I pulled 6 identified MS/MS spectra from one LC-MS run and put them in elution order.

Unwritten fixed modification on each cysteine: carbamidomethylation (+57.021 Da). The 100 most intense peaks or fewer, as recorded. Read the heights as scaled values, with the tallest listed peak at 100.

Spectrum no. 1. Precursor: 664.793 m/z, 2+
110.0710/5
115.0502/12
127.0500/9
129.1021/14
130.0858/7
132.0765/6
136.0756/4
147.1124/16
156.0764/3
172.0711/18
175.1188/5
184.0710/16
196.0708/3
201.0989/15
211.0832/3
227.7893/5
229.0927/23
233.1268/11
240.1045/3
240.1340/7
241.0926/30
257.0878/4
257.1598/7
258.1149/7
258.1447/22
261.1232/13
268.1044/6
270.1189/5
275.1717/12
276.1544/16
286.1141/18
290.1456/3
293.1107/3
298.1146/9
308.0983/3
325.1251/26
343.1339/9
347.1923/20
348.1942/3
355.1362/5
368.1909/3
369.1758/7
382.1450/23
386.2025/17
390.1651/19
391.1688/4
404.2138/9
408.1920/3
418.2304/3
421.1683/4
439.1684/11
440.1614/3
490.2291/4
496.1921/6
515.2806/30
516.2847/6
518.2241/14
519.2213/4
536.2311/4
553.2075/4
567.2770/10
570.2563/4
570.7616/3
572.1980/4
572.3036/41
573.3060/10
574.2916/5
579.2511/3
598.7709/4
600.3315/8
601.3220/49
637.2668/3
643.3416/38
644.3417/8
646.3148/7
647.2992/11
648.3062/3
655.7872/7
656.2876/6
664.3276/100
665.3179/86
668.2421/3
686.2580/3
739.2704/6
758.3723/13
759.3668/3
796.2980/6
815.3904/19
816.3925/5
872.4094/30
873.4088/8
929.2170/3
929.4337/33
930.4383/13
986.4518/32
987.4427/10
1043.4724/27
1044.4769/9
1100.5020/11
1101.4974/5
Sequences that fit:
* GGGGGGGGGGDAGPAAEK (prob. 0.99)
Peak labels:
y(1) 147.11
y(2) 276.15
y(3) 347.19
y(4) 418.23
y(5) 515.28
y(6) 572.30
y(7) 643.34
y(8) 758.37
y(9) 815.39
y(9)(2+) 408.19
y(10) 872.41
y(11) 929.43
y(12) 986.45
y(13) 1043.47
y(14) 1100.50
b(2) 115.05
b(3) 172.07
b(4) 229.09
b(5) 286.11
b(6) 343.13
y(1)-H2O 129.10
y(1)-NH3 130.09
y(2)-H2O 258.14
y(15)-H2O(2+) 570.26
y(16)-H2O(2+) 598.77
b(4)-H2O 211.08
b(5)-H2O 268.10
b(6)-H2O 325.13
b(7)-H2O 382.15
b(8)-H2O 439.17
b(9)-H2O 496.19
b(10)-H2O 553.21
b(11)-H2O 668.24
b(12)-H2O 739.27
b(13)-H2O 796.30
a(4) 201.10
precursor-H2O(2+) 655.79
int. PAA 240.13
int. PAAE 369.18
y(3)+i 348.19
y(5)+i 516.28
y(15)-H2O(2+)+i 570.76
y(6)+i 573.31
y(7)+i 644.34
precursor-H2O(2+)+i 656.29
y(9)+i 816.39
y(10)+i 873.41
y(11)+i 930.44
y(13)+i 1044.48
y(14)+i 1101.50

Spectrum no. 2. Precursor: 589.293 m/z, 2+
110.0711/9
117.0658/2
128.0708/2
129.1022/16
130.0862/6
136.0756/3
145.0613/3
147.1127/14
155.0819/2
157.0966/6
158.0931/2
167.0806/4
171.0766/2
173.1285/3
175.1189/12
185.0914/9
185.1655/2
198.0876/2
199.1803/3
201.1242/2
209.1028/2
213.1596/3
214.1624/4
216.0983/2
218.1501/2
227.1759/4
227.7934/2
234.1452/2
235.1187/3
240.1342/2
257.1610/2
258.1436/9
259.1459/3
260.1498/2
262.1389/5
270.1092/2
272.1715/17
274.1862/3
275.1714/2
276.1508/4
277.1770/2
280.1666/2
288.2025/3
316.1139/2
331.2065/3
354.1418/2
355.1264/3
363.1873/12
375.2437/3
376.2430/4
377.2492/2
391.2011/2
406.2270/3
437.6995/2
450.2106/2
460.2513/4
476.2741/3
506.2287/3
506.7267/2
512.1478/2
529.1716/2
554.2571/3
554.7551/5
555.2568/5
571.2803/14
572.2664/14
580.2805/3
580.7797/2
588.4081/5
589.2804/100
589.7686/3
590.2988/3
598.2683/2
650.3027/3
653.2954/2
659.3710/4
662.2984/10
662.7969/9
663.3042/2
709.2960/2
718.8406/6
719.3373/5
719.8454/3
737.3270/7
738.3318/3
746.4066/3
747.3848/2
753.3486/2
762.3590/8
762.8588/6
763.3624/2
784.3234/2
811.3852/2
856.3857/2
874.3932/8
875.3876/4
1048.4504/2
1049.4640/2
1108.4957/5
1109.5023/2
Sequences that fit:
* QSDTSGPVTASK (prob. 0.85)
* another sequence or form (prob. 0.15)
Peak labels:
y(1) 147.11
y(2) 234.15
y(4) 406.23
y(7) 659.37
y(8) 746.41
b(2) 216.10
y(1)-H2O 129.10
y(1)-NH3 130.09
b(2)-H2O 198.09
precursor-H2O(2+) 580.28
precursor-H2O(2+)+i 580.78
Likely interfering peptide: GSPSLGASPHHSSTGEEK, charge 3, m/z 588.94; its peaks: b(2) 145.06, y(6) 650.30, y(7) 737.33, y(8) 874.39, y(10) 1108.50

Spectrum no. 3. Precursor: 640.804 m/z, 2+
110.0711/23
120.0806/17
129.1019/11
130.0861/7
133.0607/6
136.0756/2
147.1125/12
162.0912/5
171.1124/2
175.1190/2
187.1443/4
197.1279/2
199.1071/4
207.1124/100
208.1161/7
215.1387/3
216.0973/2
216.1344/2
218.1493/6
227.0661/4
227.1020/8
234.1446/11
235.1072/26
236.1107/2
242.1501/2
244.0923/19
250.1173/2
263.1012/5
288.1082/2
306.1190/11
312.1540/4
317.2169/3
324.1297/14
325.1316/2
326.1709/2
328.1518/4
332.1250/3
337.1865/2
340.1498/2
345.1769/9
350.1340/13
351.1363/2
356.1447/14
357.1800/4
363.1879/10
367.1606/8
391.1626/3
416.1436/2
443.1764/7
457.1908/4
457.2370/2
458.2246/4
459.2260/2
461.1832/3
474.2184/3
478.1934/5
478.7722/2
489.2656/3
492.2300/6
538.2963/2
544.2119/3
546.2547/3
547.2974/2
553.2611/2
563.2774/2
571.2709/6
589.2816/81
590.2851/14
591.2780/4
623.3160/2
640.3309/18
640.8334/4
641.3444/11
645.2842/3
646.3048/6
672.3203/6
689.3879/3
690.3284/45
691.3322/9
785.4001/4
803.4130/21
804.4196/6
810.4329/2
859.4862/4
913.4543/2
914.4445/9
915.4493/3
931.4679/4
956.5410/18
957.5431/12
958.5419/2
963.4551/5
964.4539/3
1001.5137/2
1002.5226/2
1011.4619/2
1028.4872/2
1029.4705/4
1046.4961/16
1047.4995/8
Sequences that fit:
* SFDQLTPEESK (prob. 0.99)
Peak labels:
y(1) 147.11
y(2) 234.14
y(3) 363.19
y(4) 492.23
y(5) 589.28
y(6) 690.33
y(7) 803.41
y(8) 931.47
y(9) 1046.50
b(2) 235.11
b(3) 350.13
b(4) 478.19
b(5) 591.28
y(1)-H2O 129.10
y(1)-NH3 130.09
y(2)-H2O 216.13
y(3)-H2O 345.18
y(4)-H2O 474.22
y(5)-H2O 571.27
y(6)-H2O 672.32
y(7)-H2O 785.40
y(8)-H2O 913.45
y(8)-NH3 914.44
y(8)-H2O(2+) 457.24
y(9)-H2O 1028.49
b(3)-H2O 332.13
a(2) 207.11
a(5) 563.28
int. TP-CO 171.11
int. LT-CO 187.14
int. LT-H2O 197.13
int. TP 199.11
int. LT 215.14
int. DQ-CO 216.10
int. PE 227.10
int. QL 242.15
int. DQ 244.09
int. FD 263.10
int. TPE 328.15
int. PEE 356.14
int. FDQ 391.16
int. PEES 443.18
int. TPEE 457.19
int. DQLT 458.22
F immonium 120.08
a(2)+i 208.12
b(2)+i 236.11
b(3)+i 351.14
int. DQLT+i 459.23
y(5)+i 590.29
y(6)+i 691.33
y(7)+i 804.42
y(8)-NH3+i 915.45
y(9)+i 1047.50
Likely interfering peptide: GEHPGLSIGDVAK, charge 2, m/z 640.33; its peaks: y(2) 218.15, y(3) 317.22, b(3) 324.13, y(5) 489.27, y(9) 859.49, y(10) 956.54, b(10) 963.46

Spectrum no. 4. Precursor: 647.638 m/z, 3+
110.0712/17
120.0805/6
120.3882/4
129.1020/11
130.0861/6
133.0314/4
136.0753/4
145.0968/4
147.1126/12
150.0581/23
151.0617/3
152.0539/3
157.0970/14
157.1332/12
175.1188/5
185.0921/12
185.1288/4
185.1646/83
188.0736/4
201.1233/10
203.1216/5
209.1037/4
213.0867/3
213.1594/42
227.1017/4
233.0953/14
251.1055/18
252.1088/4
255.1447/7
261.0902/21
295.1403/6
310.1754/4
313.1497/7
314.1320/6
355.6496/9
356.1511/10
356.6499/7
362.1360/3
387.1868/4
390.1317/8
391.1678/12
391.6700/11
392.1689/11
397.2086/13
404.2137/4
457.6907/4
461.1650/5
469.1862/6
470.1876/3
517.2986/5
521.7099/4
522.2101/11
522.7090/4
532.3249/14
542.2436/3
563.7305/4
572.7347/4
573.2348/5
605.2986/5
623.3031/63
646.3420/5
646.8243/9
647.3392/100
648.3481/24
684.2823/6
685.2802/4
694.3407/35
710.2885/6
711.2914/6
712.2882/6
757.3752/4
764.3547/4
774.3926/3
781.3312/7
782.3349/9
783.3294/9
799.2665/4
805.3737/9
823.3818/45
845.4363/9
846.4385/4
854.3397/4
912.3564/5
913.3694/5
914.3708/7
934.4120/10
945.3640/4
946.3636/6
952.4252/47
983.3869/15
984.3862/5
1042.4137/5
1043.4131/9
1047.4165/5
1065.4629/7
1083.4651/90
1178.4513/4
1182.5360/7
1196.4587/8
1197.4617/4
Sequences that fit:
* ALEQHDCEIAQEIQEK (prob. 0.90)
Peak labels:
y(1) 147.11
y(3) 404.21
y(4) 517.30
y(6) 774.39
y(7) 845.44
b(2) 185.13
b(7) 854.34
b(8) 983.39
y(1)-H2O 129.10
y(1)-NH3 130.09
y(3)-NH3 387.19
y(6)-NH3 757.38
y(13)-H2O(2+) 805.37
a(2) 157.13
H immonium 110.07
y(7)+i 846.44
b(8)+i 984.39

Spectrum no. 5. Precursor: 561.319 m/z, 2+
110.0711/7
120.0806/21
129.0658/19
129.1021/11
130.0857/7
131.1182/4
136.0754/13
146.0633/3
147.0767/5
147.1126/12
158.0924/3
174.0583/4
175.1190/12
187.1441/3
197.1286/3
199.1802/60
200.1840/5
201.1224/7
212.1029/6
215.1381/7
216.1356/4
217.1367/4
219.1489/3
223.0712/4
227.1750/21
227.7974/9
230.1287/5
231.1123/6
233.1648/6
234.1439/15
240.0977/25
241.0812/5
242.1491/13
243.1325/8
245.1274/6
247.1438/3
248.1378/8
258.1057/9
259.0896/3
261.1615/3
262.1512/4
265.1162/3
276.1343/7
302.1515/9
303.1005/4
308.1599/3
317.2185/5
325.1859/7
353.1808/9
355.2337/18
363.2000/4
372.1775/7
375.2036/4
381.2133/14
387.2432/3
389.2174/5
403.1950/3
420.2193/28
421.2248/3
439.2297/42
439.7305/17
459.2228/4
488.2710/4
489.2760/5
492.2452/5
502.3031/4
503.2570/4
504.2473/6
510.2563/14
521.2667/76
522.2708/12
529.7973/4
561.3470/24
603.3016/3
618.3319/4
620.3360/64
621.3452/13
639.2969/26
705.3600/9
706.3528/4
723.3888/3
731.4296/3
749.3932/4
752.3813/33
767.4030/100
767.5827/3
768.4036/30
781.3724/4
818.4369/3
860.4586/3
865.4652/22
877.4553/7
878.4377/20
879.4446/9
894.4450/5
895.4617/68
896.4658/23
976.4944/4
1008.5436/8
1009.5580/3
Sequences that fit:
* LLQFVTGTSR (prob. 0.98)
Peak labels:
y(1) 175.12
y(2) 262.15
y(3) 363.20
y(4) 420.22
y(5) 521.27
y(6) 620.34
y(7) 767.40
y(8) 895.46
y(9) 1008.54
b(2) 227.18
b(3) 355.23
b(4) 502.30
y(1)-NH3 158.09
y(2)-NH3 245.13
y(4)-NH3 403.20
y(5)-H2O 503.26
y(7)-H2O 749.39
y(7)-H2O(2+) 375.20
y(8)-H2O 877.46
y(8)-NH3 878.44
y(8)-H2O(2+) 439.23
a(2) 199.18
int. VT 201.12
int. FV-CO 219.15
int. LQ 242.15
int. FV 247.14
int. QF-CO 248.14
int. QF 276.13
int. LQF 389.22
F immonium 120.08
a(2)+i 200.18
y(4)+i 421.22
y(8)-H2O(2+)+i 439.73
y(5)+i 522.27
y(6)+i 621.35
y(7)+i 768.40
y(8)-NH3+i 879.44
y(8)+i 896.47

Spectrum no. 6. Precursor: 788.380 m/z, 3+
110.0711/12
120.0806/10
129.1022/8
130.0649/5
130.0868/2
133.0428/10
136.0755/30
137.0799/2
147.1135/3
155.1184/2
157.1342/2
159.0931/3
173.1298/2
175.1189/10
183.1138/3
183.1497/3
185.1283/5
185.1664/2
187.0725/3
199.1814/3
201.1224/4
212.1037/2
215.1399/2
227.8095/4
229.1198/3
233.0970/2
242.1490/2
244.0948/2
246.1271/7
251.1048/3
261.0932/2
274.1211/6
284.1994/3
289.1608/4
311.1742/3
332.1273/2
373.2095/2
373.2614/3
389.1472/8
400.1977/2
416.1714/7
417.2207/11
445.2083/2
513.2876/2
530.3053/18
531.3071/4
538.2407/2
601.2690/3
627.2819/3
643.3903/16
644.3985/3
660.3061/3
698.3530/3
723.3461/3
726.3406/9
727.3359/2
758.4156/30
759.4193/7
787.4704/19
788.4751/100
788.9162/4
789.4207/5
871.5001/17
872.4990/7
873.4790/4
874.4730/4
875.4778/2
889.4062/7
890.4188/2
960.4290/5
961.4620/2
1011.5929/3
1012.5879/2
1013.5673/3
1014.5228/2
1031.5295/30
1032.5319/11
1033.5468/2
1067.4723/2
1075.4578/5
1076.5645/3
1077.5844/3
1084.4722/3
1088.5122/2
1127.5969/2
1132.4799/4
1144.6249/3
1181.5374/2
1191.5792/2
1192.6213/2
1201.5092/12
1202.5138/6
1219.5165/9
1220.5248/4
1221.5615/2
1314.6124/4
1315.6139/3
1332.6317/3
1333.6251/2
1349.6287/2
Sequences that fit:
* MFHPNVYADGSICLDILQNR (prob. 0.99)
Peak labels:
y(1) 175.12
y(2) 289.16
y(3) 417.22
y(4) 530.31
y(5) 643.39
y(6) 758.42
y(7) 871.50
y(8) 1031.53
y(9) 1144.62
b(3) 416.17
b(5) 627.28
b(6) 726.34
b(7) 889.41
b(7)(2+) 445.21
b(8) 960.43
b(9) 1075.46
b(9)(2+) 538.24
b(10) 1132.48
b(11) 1219.52
y(3)-NH3 400.20
y(4)-NH3 513.29
y(8)-NH3 1014.52
y(9)-NH3 1127.60
b(11)-H2O 1201.51
b(11)-H2O(2+) 601.27
b(12)-H2O 1314.61
int. SI-CO 173.13
int. SI-H2O 183.11
int. AD 187.07
int. SI 201.12
int. PN 212.10
int. LD 229.12
int. LQ 242.15
int. ADG 244.09
int. IC-CO 246.13
int. IC 274.12
int. PNV 311.17
int. CLD 389.15
H immonium 110.07
F immonium 120.08
C(cam) immonium 133.04
Y immonium 136.08
Y immonium+i 137.08
y(4)+i 531.31
y(5)+i 644.40
y(6)+i 759.42
y(7)+i 872.50
y(8)+i 1032.53
b(11)-H2O+i 1202.51
b(11)+i 1220.52
b(12)-H2O+i 1315.61

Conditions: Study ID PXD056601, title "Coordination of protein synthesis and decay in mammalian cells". The origin of the sample is Mus musculus. Digestion of the proteins employed trypsin. Precursors were fragmented using HCD; instrument: Orbitrap Exploris 480.